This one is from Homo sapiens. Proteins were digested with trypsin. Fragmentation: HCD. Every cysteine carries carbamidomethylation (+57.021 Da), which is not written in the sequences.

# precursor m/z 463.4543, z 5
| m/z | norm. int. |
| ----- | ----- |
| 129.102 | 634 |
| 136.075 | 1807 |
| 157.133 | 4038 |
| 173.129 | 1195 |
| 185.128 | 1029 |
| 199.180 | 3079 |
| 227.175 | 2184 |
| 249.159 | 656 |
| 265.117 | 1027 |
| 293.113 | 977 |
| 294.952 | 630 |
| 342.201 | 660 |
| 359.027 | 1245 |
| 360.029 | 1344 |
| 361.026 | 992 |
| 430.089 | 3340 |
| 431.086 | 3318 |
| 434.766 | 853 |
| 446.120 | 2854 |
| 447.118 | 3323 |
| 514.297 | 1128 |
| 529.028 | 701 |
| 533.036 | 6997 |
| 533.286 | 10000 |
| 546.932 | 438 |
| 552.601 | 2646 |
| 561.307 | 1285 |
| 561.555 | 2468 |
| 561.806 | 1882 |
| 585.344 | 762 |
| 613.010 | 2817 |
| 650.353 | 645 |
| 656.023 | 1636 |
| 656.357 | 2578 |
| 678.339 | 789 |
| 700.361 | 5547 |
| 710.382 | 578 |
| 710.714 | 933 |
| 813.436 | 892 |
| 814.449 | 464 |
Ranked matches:
#1 ALYEALKENEKLHKEIEQK (prob. 60%)
Measured neutral mass: 2312.235 Da
Peak identities: y1-H2O = 129.102 | imm. Y = 136.075 | a2 = 157.133 | b2 = 185.128 | y8³⁺ = 342.201 | y15³⁺ = 613.010 | y16³⁺ = 656.023 | y16³⁺ 13C = 656.357 | y17³⁺ = 710.382 | y17³⁺ 13C = 710.714